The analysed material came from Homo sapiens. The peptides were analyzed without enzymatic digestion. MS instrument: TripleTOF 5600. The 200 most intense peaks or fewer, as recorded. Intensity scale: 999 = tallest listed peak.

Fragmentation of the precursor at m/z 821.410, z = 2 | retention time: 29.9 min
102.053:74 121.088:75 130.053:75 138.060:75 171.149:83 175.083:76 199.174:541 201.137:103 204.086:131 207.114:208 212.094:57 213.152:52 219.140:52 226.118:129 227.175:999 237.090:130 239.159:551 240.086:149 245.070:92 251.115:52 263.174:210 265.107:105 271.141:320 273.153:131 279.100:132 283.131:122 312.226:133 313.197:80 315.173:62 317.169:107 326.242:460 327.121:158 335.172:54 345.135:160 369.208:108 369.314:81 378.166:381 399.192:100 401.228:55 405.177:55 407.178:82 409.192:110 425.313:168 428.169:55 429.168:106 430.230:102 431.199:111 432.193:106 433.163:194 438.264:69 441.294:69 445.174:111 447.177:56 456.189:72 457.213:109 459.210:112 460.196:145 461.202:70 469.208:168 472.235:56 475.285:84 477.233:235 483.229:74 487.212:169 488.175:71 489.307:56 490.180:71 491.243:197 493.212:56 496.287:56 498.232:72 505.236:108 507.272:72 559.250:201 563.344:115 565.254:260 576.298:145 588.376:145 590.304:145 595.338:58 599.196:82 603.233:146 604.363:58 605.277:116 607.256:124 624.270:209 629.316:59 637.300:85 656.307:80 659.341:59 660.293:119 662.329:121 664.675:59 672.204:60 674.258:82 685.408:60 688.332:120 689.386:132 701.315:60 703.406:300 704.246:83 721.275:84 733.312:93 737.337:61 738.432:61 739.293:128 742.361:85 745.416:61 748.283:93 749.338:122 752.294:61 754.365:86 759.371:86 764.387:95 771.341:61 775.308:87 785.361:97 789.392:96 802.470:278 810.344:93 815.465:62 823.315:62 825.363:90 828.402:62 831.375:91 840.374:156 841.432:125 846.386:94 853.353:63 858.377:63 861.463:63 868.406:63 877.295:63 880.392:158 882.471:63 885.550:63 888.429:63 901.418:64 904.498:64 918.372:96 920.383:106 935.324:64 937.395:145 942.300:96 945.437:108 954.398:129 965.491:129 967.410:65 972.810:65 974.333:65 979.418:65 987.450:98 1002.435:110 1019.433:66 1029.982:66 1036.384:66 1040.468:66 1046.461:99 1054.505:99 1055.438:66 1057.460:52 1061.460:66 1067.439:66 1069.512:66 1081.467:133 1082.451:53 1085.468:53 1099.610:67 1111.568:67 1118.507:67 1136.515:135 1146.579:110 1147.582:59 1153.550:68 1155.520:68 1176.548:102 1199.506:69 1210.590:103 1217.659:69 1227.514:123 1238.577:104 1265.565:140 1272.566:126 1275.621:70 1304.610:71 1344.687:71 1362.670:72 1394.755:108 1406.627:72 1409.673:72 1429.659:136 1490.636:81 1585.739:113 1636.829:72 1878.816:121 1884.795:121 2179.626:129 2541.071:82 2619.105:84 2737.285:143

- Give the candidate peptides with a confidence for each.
  IIVVYDVTDQESFN
Assignment confidence: 99%

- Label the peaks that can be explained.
  227.175 [b2], 326.242 [b3], 703.406 [b6], 802.470 [b7], 624.270 [y5], 425.313 [b4], 588.376 [b5], 739.293 [y6], 721.275 [y6-H2O], 1362.670 [b12], 1344.687 [b12-H2O], 1199.506 [y10-H2O], 823.315 [y7-NH3]

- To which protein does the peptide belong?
  Ras-related protein Rab-1A (RAB1A, P62820), residues 87 to 100.